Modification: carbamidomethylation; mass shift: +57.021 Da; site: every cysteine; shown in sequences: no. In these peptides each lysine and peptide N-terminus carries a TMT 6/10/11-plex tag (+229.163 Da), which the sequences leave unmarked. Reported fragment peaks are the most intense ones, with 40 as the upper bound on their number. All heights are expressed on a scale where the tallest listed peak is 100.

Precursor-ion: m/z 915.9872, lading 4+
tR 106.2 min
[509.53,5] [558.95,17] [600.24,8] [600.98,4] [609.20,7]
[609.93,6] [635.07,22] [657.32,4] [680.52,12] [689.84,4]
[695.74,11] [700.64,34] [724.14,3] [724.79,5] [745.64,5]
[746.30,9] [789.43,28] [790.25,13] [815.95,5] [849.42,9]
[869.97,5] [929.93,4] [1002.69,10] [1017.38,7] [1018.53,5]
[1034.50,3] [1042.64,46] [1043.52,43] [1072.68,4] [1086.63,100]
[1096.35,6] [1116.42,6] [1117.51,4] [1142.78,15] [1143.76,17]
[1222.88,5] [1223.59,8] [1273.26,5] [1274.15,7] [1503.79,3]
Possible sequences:
#1 LVGEFLEVTCISPTFICDHPQIMSPLAK 90%
Modified residues: only the fixed ones
Calculated mass: 3659.9171 Da
Precursor error: +0.7 ppm
Explained intensity: 27%
Bonds covered: 6 of 27
Stretches of unproven order: L1-E7, T9-C10, I11-S12, P13-F15, I16-S24, P25-K28
Peak identities:
ion	m/z
y4	657.32
y13^2	869.97
y16^2	1042.64
y18^2	1142.78
y20^3	849.42
b7	1017.38
b12^2	789.43
a4	600.24
y8^2 or b8^2	558.95

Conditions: The biological source of the sample is Mus musculus. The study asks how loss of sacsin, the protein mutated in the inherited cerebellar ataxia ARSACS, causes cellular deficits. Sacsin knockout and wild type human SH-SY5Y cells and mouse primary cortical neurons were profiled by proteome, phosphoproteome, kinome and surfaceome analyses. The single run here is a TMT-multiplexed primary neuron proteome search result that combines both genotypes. Enzyme used for proteolysis: trypsin. The peptide ions were fragmented by CID. Fragment m/z values are accurate only to about 0.5.